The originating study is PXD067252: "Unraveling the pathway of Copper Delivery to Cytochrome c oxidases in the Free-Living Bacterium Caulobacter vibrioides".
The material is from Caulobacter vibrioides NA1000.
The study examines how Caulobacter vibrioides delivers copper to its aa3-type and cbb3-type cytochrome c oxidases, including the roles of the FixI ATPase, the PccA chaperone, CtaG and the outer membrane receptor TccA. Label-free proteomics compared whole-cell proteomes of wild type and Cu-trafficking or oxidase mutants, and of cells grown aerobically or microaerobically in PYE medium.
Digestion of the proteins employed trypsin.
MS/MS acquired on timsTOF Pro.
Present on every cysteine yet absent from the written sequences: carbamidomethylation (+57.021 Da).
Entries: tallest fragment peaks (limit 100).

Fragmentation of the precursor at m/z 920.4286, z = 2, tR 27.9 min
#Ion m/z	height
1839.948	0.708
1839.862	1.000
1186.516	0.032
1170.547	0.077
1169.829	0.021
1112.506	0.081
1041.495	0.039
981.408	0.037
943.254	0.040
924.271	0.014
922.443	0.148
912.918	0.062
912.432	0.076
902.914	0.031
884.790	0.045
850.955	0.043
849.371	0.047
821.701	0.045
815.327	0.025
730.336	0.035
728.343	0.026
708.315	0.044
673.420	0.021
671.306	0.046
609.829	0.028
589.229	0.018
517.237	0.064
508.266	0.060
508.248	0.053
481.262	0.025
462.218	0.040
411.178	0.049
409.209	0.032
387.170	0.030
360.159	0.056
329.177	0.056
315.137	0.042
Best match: FFNVYGPNEDHKGGMK
Confidence: toss-up, 60%
Other contenders: none found
Measured neutral mass: 1838.843 Da
Peak identities: 508.248 = b4 | 671.306 = b5 | 728.343 = b6 | 1112.506 = y10